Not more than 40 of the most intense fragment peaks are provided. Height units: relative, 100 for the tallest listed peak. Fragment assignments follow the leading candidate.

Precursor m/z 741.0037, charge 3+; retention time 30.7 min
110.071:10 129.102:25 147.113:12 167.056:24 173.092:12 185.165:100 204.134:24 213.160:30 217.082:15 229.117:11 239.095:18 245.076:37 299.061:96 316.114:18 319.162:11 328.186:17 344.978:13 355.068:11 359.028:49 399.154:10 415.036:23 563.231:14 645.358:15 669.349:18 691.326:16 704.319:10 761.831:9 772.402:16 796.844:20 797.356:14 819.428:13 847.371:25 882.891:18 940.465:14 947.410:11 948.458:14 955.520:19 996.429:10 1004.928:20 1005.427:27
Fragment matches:
y1 +K 147.113
y2 +G 204.134
y3 +D 319.162
y5 +DE 563.231
y6 +K 691.326
y7 +K 819.428
y8 +E 948.458
y14++ 796.844
y15++ +T 847.371
y16++ +A 882.891
y17++ +E 947.410
y18++ +D 1004.928
b2 +VL 213.160
b3 +D 328.186
y1-H2O 129.102
a2 185.165
internal AT 173.092
internal DE-CO 217.082
internal LD 229.117
internal DE 245.076
internal DEA 316.114
y18++ isotope 1005.427
Candidates, best first:
- VLDEATADDDEVEKKDEDGK	0.99
Molecular formula: C90H145N23O42 | Calculated mass: 2219.9917 Da | Precursor error: -1.1 ppm | Matched intensity: 56% | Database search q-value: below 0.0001 | Measured neutral mass: 2219.989 Da | Order taken from the database: V1-L2, A7-V12, D16-E17

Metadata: Organism of origin: Drosophila melanogaster. The digest was prepared with trypsin. The instrument in this experiment was Q Exactive; ions were fragmented by HCD.